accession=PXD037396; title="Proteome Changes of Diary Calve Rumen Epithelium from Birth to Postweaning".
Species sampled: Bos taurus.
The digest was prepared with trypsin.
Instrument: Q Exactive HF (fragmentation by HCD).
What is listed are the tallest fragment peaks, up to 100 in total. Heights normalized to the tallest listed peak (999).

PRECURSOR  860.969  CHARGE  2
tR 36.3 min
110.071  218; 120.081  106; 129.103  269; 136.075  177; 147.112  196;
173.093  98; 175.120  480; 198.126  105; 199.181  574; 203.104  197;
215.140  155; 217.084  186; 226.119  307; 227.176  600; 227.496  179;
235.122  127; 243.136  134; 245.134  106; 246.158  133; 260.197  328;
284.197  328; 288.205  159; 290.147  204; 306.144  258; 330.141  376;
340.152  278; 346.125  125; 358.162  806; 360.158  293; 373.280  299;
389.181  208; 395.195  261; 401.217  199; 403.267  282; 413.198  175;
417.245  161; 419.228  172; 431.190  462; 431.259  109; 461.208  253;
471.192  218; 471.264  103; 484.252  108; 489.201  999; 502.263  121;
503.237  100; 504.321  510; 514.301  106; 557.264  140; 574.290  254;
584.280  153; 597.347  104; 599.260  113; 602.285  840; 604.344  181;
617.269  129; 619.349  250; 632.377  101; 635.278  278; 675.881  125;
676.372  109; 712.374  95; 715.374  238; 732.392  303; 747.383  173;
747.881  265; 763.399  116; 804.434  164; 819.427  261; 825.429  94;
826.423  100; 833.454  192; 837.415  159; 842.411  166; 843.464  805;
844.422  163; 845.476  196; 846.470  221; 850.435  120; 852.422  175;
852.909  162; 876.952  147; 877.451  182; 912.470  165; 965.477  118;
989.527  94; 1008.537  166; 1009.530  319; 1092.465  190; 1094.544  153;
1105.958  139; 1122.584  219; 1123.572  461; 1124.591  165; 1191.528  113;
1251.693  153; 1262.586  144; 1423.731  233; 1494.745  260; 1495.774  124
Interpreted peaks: 136.08 [immonium Y] | 175.12 [y1] | 199.18 [a2] | 227.18 [b2] | 288.21 [y2] | 417.25 [y3] | 715.37 [y6-NH3] | 732.39 [y6] | 747.88 [y13 2+] | 845.48 [y7] | 989.53 [b9] | 1008.54 [y8] | 1123.57 [y9] | 1423.73 [y12] | 1494.75 [y13]
Peptide call: ILAGDKN[+0.9840]YITVDELR
Estimated probability: 80%